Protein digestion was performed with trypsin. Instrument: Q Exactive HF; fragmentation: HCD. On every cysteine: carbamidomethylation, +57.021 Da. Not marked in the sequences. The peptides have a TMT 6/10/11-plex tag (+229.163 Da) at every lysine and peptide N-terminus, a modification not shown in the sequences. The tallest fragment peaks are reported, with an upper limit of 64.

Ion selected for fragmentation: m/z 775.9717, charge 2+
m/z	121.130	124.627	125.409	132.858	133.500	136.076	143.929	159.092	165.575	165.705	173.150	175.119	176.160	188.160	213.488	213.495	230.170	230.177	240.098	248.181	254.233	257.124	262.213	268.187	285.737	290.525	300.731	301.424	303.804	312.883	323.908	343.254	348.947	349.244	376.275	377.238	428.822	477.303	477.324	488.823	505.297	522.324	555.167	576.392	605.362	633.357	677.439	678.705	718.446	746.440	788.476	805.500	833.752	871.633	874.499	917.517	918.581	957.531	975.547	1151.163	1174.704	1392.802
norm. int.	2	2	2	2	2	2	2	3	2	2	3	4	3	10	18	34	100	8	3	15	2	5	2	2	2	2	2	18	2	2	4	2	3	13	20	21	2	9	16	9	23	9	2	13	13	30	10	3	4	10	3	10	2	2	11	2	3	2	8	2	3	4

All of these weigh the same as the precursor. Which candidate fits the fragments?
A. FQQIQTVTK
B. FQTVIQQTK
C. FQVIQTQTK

Choice A, FQQIQTVTK. The number of matched b and y ions is 13 for A, 5 for B and 5 for C.

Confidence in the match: near certain
Annotated peaks: y1 (376.275), y2 (477.324), y3 (576.392), y4 (677.439), y5 (805.500), y6 (918.581), y8 (1174.704), b1 (377.238), b2 (505.297), b3 (633.357), b4 (746.440), b5 (874.499), b6 (975.547), y5-NH3 (788.476), b6-H2O (957.531), a1 (349.244), a2 (477.303), a3 (605.362), a4 (718.446), int QQ (257.124), cleaved tag (230.170)